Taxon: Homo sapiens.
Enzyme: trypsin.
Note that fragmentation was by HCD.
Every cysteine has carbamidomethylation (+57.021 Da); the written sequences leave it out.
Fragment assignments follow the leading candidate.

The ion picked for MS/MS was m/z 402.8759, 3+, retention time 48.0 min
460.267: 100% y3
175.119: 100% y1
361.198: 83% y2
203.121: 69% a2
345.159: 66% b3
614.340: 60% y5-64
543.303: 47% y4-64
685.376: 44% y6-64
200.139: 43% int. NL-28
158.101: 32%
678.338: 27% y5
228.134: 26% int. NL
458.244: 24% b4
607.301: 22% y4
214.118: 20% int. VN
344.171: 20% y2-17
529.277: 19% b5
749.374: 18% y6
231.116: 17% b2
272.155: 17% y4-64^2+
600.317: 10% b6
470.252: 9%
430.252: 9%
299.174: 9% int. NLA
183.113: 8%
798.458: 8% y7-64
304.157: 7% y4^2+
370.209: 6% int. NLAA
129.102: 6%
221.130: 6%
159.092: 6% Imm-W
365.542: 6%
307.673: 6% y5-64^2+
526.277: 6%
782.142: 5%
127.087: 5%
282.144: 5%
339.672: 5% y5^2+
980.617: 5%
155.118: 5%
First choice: MVNLAAM[+15.9949]VWR (99%)
PTMs: oxidation on M7; Calculated monoisotopic mass: 1205.6049 Da; Precursor error: +0.8 ppm; Bond coverage: 8 of 9; Taxon: Homo sapiens